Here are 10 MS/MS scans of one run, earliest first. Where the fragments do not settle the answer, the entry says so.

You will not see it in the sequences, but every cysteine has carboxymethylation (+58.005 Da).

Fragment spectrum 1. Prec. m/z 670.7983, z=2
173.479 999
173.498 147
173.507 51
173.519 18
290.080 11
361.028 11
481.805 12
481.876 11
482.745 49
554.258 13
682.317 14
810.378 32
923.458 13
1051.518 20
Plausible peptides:
* CQQLQQEYSR - high, 90%
PTMs: only the fixed ones; Chemical formula: C54H85N17O21S; Monoisotopic mass: 1339.5827 Da; Cleavages seen: 5 of 9; Measured neutral mass: 1339.582 Da
Fragment ions:
554.258  y4
682.317  y5
810.378  y6
923.458  y7
1051.518  y8
290.080  b2

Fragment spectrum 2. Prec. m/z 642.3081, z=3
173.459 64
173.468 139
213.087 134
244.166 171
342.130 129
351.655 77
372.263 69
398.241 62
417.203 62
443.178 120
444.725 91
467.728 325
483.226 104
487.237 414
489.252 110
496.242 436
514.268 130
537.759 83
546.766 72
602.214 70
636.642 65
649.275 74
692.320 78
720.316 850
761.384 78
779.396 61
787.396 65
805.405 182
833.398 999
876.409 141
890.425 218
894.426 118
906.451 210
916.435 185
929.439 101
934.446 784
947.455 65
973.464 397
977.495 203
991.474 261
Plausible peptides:
* GFLSSSSLHGHM(+15.99)QVHER - moderate, 65%
* other - very low, 35%
Measured neutral mass: 1923.902 Da
Fragment ions:
934.446  y16++
779.396  b8
916.435  b9
973.464  b10
487.237  b10++
467.728  y7-H2O++
761.384  b8-H2O
546.766  b11-H2O++
636.642  prec-NH3+++

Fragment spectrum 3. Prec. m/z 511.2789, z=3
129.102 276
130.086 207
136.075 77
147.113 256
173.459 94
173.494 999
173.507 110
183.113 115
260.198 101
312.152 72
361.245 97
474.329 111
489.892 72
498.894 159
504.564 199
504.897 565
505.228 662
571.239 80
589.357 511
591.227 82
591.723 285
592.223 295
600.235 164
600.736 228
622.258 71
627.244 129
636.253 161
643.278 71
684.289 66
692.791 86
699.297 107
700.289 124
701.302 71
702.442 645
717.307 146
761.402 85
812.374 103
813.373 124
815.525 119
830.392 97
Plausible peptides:
* QKSEDELLDLTLK - very high, 99%
PTMs: none; Chemical formula: C66H114N16O25; Monoisotopic mass: 1530.8141 Da; Cleavages seen: 7 of 12; Measured neutral mass: 1530.815 Da
Fragment ions:
147.113  y1
260.198  y2
361.245  y3
474.329  y4
589.357  y5
702.442  y6
815.525  y7
717.307  b6
830.392  b7
129.102  y1-H2O
130.086  y1-NH3
571.239  b5-NH3
699.297  b6-H2O
812.374  b7-H2O

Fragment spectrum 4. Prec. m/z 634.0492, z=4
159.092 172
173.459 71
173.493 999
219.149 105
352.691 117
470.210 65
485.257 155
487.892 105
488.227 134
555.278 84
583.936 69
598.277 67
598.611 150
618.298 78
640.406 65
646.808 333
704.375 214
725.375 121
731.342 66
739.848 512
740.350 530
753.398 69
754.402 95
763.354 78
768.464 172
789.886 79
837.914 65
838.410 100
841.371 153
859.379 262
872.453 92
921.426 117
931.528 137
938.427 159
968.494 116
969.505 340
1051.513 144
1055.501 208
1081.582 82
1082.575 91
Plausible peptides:
* FVIHCNSPVWGADKCEELLEK - high, 90%
PTMs: only the fixed ones; Chemical formula: C112H169N27O36S2; Monoisotopic mass: 2532.1665 Da; Cleavages seen: 5 of 20; Measured neutral mass: 2532.168 Da
Fragment ions:
921.426  y7
618.298  y10++
646.808  y11++
739.848  y12++
837.914  y14++
859.379  b7
1055.501  b9
841.371  b7-H2O
470.210  b8-NH3++
219.149  a2
159.092  imm(W)
740.350  y12++ M+1
838.410  y14++ M+1

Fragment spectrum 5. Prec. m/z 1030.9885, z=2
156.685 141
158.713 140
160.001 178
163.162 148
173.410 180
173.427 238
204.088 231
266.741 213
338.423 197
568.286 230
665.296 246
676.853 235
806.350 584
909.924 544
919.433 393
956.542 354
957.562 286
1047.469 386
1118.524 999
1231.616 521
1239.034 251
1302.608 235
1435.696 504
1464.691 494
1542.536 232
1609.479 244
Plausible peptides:
* EIGPNDGFLAQLCQLNDR - high, 90%
PTMs: only the fixed ones; Chemical formula: C87H137N25O31S; Monoisotopic mass: 2059.9633 Da; Cleavages seen: 7 of 17; Measured neutral mass: 2059.962 Da
Fragment ions:
806.350  y6
919.433  y7
1047.469  y8
1118.524  y9
1231.616  y10
1435.696  y12
909.924  y16++
665.296  b7-H2O

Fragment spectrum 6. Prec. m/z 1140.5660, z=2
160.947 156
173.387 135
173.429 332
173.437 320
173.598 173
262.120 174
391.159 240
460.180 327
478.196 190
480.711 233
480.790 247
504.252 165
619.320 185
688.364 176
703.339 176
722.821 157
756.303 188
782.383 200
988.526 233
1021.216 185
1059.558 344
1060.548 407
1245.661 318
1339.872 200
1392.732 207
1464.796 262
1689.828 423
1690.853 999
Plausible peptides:
* NFESLPEAFSVASAAAALSQNR - high, 90%
PTMs: none; Chemical formula: C99H154N28O34; Monoisotopic mass: 2279.1182 Da; Cleavages seen: 10 of 21; Measured neutral mass: 2279.117 Da
Fragment ions:
504.252  y4
688.364  y6
988.526  y10
1059.558  y11
1245.661  y13
1392.732  y14
1689.828  y17
262.120  b2
391.159  b3
478.196  b4
460.180  b4-H2O

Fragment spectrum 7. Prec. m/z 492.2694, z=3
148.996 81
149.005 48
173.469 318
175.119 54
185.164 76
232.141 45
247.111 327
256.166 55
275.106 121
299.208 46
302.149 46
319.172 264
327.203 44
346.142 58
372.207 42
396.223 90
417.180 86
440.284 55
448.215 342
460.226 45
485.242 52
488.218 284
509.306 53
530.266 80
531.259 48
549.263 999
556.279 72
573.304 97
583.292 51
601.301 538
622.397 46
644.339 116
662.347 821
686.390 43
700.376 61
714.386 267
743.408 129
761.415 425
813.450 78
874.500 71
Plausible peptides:
* CLAAALIVLTESGR - very high, 99%
PTMs: only the fixed ones; Chemical formula: C63H111N17O21S; Monoisotopic mass: 1473.7861 Da; Cleavages seen: 12 of 13; Measured neutral mass: 1473.786 Da
Fragment ions:
175.119  y1
232.141  y2
319.172  y3
448.215  y4
549.263  y5
662.347  y6
761.415  y7
874.500  y8
275.106  b2
346.142  b3
417.180  b4
488.218  b5
601.301  b6
714.386  b7
813.450  b8
302.149  y3-NH3
644.339  y6-H2O
743.408  y7-H2O
372.207  y7-H2O++
583.292  b6-H2O
247.111  a2
573.304  a6
686.390  a7
256.166  LAA internal
327.203  LAAA internal

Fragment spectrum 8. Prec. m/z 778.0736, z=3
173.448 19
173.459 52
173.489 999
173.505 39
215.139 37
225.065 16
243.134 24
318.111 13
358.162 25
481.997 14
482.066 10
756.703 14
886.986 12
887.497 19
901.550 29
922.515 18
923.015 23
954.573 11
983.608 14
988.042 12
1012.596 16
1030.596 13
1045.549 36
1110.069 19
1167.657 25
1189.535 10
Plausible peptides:
* IEDMAMLTFLHEPAVLFNLK - high, 90%
PTMs: none; Chemical formula: C108H170N24O29S2; Monoisotopic mass: 2331.2007 Da; Cleavages seen: 7 of 19; Measured neutral mass: 2331.199 Da
Fragment ions:
901.550  y8
1030.596  y9
1167.657  y10
922.515  y16++
988.042  y17++
1045.549  y18++
1110.069  y19++
243.134  b2
358.162  b3
215.139  a2
923.015  y16++ M+1

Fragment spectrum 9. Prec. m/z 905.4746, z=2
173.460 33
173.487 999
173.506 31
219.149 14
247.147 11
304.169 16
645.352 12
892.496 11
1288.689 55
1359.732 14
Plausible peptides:
* VFGFAPADLFEIGLEGK - high, 90%
PTMs: none; Chemical formula: C87H128N18O24; Monoisotopic mass: 1808.9349 Da; Cleavages seen: 4 of 16; Measured neutral mass: 1808.935 Da
Fragment ions:
1288.689  y12
1359.732  y13
247.147  b2
304.169  b3
219.149  a2

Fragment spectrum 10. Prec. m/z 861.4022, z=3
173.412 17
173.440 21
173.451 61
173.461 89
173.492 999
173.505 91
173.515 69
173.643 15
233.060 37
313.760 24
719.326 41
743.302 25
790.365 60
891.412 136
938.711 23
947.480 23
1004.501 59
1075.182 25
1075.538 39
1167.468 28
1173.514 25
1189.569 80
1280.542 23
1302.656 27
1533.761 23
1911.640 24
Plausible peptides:
* CAVDAATAYENILNAITAAEDAADK - high, 90%
PTMs: only the fixed ones; Chemical formula: C108H172N28O43S; Monoisotopic mass: 2581.1854 Da; Cleavages seen: 9 of 24; Measured neutral mass: 2581.185 Da
Fragment ions:
719.326  y7
790.365  y8
891.412  y9
1004.501  y10
1075.538  y11
1189.569  y12
1302.656  y13
233.060  b2
1167.468  b11
1280.542  b12
743.302  b8-H2O

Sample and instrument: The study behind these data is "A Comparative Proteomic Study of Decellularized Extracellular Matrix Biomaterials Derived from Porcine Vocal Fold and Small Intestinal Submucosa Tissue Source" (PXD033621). The sample originates from Sus scrofa. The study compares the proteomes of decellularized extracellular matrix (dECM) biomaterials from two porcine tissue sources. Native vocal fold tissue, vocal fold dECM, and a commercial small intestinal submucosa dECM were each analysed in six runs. Sample details: material: vocal fold; treatment: native (not decellularized). Cleavage enzyme: trypsin. MS/MS acquired on Orbitrap Fusion.